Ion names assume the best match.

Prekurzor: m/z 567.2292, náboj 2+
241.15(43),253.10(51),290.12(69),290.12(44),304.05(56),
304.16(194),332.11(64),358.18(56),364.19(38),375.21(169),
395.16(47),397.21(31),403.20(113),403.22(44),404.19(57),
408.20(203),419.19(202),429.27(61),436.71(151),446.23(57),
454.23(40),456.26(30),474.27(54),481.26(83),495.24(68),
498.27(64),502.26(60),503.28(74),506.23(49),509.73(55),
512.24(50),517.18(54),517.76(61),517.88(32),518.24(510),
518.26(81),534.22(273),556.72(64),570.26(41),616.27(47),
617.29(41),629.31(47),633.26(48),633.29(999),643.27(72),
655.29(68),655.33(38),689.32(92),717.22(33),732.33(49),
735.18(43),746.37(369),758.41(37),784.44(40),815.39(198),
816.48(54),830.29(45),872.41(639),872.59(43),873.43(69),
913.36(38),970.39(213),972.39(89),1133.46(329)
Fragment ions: y5 (633.29), y8-H3PO4 (872.41), precursor-H3PO4^2 (518.24), y6 (746.37), precursor (1133.46), y4 (534.22), y8 (970.39), y7-H3PO4^2 (408.20), y3 (419.19), y7-H3PO4 (815.39), y2 (304.16), y8-H3PO4^2 (436.71), b4-H3PO4 (403.20), b3-H3PO4 (290.12), b5-H3PO4 (502.26), y4-NH3 (517.18), b7-H3PO4 (732.33), b7 (830.29), b6-H3PO4 (617.29), y7 (913.36)
Putative peptide: YGS[+79.9663]IVDDER
ID confidence: almost certain
Other possibilities: none in contention
Mods: phosphorylation on S3 | Monoisotopic mass: 1132.4438 Da | Matched intensity: 66% | Bonds covered: 7 of 8 | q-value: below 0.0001 | Protein match: Ras GTPase-activating-like protein IQGAP2 (IQGAP2, Q13576) | Measured neutral mass: 1132.444 Da | Residues the ladder does not order: E8-R9

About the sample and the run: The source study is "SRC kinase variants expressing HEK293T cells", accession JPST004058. The material is from Homo sapiens. Sample conditions: strain: HEK293T; material: cell lysate; extract: TiO2 phosphopeptide enrichment. The protein sample was treated with trypsin for digestion.